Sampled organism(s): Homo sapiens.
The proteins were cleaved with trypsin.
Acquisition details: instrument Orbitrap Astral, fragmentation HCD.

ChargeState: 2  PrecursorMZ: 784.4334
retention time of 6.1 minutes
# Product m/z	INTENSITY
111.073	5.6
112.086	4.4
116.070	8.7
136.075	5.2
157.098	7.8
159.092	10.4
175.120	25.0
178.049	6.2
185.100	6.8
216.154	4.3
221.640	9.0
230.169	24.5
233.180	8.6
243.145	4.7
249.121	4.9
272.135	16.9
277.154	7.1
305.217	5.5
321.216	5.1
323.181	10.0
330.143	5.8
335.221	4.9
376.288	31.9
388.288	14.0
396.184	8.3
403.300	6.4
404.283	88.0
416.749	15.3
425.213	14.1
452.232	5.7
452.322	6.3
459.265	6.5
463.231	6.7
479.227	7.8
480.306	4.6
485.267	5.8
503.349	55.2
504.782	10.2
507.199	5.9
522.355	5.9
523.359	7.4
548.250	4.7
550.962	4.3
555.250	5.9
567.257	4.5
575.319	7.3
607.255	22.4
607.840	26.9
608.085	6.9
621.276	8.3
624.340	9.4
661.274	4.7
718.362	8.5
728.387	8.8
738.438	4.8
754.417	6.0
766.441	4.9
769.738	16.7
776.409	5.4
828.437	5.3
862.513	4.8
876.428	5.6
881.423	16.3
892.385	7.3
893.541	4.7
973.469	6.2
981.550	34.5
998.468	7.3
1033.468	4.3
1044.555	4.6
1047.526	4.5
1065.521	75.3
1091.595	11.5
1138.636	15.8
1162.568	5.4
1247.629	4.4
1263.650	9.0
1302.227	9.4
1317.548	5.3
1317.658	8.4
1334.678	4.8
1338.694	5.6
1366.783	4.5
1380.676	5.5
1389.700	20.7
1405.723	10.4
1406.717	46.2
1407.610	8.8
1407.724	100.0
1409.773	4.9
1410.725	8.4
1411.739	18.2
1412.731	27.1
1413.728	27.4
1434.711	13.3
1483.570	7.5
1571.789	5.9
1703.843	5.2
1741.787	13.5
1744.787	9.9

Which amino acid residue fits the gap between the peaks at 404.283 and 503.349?
The residue matching the gap of 99.066 is valine (V), residue mass 99.068.

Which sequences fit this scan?
(+304.21)-VVPSYMQAVNR
Reliability: 0.99

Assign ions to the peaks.
112.09 → imm(R-NH3)
136.08 → imm(Y)
175.12 → y1
272.14 → y2-NH3
376.29 → a1
404.28 → b1
459.27 → y4
503.35 → b2
607.26 → internal PSYMQ
718.36 → y6
881.42 → y7
981.55 → b6
1065.52 → y9
1091.60 → b7-H2O

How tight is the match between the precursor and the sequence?
By calculation the m/z is 784.4329, which means an error of +0.6 ppm.

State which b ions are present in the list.
b1, b2 and b6.

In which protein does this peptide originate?
Importin-4 (IPO4, Q8TEX9), residues 751 to 761.

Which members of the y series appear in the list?
y1, y4, y6, y7 and y9.